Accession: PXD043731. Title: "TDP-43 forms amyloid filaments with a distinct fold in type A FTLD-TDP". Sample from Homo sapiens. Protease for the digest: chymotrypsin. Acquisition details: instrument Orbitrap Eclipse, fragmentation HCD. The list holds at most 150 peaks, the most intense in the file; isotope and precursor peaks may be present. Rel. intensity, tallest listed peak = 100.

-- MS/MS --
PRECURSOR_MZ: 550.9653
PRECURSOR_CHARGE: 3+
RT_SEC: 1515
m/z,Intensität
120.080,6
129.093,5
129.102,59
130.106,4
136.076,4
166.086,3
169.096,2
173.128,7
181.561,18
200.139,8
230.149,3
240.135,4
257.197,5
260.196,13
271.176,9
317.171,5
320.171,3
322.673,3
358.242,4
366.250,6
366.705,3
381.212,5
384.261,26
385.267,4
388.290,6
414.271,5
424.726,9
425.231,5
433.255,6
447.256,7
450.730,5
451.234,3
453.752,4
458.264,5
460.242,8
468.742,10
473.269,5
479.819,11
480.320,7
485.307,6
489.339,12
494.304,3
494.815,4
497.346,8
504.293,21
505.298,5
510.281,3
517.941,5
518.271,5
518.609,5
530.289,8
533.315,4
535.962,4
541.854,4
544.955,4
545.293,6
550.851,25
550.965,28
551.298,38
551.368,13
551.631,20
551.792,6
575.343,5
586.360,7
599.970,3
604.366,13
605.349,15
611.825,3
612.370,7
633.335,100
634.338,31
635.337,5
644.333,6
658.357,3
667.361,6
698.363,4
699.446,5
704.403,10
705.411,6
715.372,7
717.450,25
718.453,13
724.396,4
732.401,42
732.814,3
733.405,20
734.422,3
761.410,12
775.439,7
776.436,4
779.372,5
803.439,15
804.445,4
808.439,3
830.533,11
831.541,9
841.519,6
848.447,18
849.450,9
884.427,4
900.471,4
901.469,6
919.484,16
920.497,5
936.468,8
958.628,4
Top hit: RYLAEVASGEKKNSV (99%)
Chemical formula: C71H119N21O24
Calculated mass: 1649.8737 Da
Bonds covered: 8 of 14
Source protein: 14-3-3 protein eta (YWHAH, Q04917)
Protein positions: 132-146
Taxon: Homo sapiens
Observed mass: 1649.874 Da
Specificity: one end was not made by the enzyme
Order not fixed by the main ion series: R1-Y2, G9-K11, K12-V15
Peak annotations:
447.256 → y4
761.410 → y7
381.212 → y7^2+
848.447 → y8
424.726 → y8^2+
919.484 → y9
460.242 → y9^2+
320.171 → b2
433.255 → b3
504.293 → b4
633.335 → b5
317.171 → b5^2+
732.401 → b6
366.705 → b6^2+
803.439 → b7
901.469 → y9-18
715.372 → b6-17
658.357 → b12-17^2+
704.403 → a6
544.955 → parent-18^3+
545.293 → parent-17^3+
550.965 → parent^3+
257.197 → int(KK)
136.076 → imm Y
425.231 → y8^2+ 13C
505.298 → b4 13C
551.298 → parent^3+ 13C
551.631 → parent^3+ 13C2
634.338 → b5 13C
635.337 → b5 13C2
705.411 → a6 13C
733.405 → b6 13C
804.445 → b7 13C
849.450 → y8 13C